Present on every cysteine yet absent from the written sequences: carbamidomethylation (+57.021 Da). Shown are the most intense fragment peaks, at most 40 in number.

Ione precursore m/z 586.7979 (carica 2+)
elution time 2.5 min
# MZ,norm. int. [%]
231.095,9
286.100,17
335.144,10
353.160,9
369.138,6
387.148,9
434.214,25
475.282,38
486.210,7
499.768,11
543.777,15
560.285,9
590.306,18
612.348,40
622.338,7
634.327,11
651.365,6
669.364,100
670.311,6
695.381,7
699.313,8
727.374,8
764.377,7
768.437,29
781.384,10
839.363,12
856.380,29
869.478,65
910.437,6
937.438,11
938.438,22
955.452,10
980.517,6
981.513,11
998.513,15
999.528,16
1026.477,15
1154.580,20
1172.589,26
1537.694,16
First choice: SSETVGHASVAK [almost certain]
Calculated monoisotopic mass: 1171.5833 Da | Precursor error: -1.8 ppm | Species: Mus musculus | Precursor neutral mass: 1171.581 Da | Order not fixed by the main ion series: A8-S9
Matched peaks: 231.10 [internal ET]; 286.10 [b3-H2O]; 387.15 [b4-H2O]; 475.28 [y5]; 486.21 [b5-H2O]; 499.77 [y10²⁺]; 612.35 [y6]; 651.37 [y7-H2O]; 669.36 [y7]; 768.44 [y8]; 856.38 [b9]; 869.48 [y9]; 937.44 [b10-H2O]; 955.45 [b10]; 980.52 [y10-H2O]; 981.51 [y10-NH3]; 998.51 [y10]; 1026.48 [b11]; 1172.59 [p]

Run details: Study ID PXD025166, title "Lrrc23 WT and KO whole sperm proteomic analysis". This sample is of Mus musculus origin. Experimental condition: material: sperm; genotype: wild type; extract: urea lysate, trypsin digest. Digestion enzyme: trypsin. Measured on timsTOF Pro.